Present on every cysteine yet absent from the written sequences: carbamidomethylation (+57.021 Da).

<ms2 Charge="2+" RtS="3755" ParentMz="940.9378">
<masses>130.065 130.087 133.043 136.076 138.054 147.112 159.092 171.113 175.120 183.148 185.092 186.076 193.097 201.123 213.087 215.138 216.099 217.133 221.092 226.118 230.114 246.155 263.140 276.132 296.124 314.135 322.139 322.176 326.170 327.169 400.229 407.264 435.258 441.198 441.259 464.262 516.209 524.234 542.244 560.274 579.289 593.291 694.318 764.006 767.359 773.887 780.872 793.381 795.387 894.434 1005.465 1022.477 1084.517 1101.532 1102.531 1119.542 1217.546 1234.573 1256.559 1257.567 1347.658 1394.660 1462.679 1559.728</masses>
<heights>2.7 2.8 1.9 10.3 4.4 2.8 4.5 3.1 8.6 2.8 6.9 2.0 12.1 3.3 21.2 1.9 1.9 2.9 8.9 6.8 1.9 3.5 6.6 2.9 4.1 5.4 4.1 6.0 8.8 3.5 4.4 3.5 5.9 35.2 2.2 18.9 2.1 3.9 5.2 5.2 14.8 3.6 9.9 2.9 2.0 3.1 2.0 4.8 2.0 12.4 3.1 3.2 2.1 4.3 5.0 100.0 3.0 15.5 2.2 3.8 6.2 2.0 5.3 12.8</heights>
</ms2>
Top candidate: GYTPDLDPQTVDDAFAR
ID confidence: confident
PTMs: none | Calculated monoisotopic mass: 1879.8588 Da | Bond coverage: 14 of 16 | Measured neutral mass: 1879.861 Da | Termini: one end was not made by the enzyme
Identified fragments: 1119.542 -> y10+, 441.198 -> int. PDLD, 213.087 -> int. PD, 464.262 -> y4+, 1234.573 -> y11+, 579.289 -> y5+, 1559.728 -> y14+, 894.434 -> y8+, 193.097 -> a2+, 136.076 -> Y immonium, 694.318 -> y6+, 221.092 -> b2+, 326.170 -> int. PDL, 175.120 -> y1+, 185.092 -> int. PD-CO, 226.118 -> int. PQ, 1347.658 -> y12+, 314.135 -> int. TPD, 1462.679 -> y13+, 560.274 -> y10++, 1102.531 -> y10-NH3+, 793.381 -> y7+, 1101.532 -> y10-H2O+, 322.139 -> b3+, 296.124 -> int. TPD-H2O, 246.155 -> y2+, 201.123 -> int. TV, 1022.477 -> y9+, 1005.465 -> y9-NH3+, 1217.546 -> y11-NH3+, 516.209 -> b5-H2O+, 230.114 -> int. QT

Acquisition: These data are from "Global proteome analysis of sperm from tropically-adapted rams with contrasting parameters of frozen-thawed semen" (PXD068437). The sample under study is from Ovis aries. The sample: strain: hair sheep. Digestion: trypsin. Instrument used: Q Exactive Plus.